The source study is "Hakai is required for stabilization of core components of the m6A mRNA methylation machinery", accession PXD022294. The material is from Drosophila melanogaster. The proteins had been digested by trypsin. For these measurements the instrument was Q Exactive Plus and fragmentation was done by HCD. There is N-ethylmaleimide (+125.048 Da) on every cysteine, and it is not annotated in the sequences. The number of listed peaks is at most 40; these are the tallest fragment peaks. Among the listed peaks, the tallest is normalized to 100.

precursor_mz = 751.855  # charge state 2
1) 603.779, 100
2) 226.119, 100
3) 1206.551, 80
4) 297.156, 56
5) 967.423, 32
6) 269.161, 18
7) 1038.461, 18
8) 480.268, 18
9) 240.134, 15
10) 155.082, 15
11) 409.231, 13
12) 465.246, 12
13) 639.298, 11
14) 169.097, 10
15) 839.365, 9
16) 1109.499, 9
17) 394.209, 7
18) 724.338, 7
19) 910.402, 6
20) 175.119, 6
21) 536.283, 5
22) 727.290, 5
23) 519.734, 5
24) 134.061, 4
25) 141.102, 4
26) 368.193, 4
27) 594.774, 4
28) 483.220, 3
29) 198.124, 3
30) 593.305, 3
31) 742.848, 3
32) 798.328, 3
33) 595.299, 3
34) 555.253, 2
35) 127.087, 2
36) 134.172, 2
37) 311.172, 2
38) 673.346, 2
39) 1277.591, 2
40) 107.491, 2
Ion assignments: [(127.09, "a2"), (141.10, "internal-AP-CO"), (155.08, "b2"), (169.10, "internal-AP"), (175.12, "y1"), (198.12, "a3"), (226.12, "b3"), (240.13, "internal-AAP"), (269.16, "a4"), (297.16, "b4"), (311.17, "internal-AAPA"), (368.19, "internal-PAAGA"), (394.21, "b5"), (409.23, "y3"), (465.25, "b6"), (480.27, "y4"), (483.22, "internal-PAAGAD"), (519.73, "y10^2+"), (536.28, "b7"), (555.25, "y11^2+"), (593.31, "b8"), (594.77, "y12-H2O^2+"), (595.30, "y5"), (603.78, "y12^2+"), (639.30, "y13^2+"), (724.34, "y6"), (742.85, "prec-H2O^2+"), (839.37, "y7"), (910.40, "y8"), (967.42, "y9"), (1038.46, "y10"), (1109.50, "y11"), (1206.55, "y12"), (1277.59, "y13")]
Top candidate: (+26)-AGAAPAAGADEDAPHR
P(correct): 90%
Calculated monoisotopic mass: 1501.6910 Da
Explained intensity: 97%
Bonds covered: 13 of 15
Protein match: Tyrosine--tRNA ligase (TyrRS, Q9VV60)
Position in protein: 351-366
Species: Drosophila melanogaster
Measured neutral mass: 1501.695 Da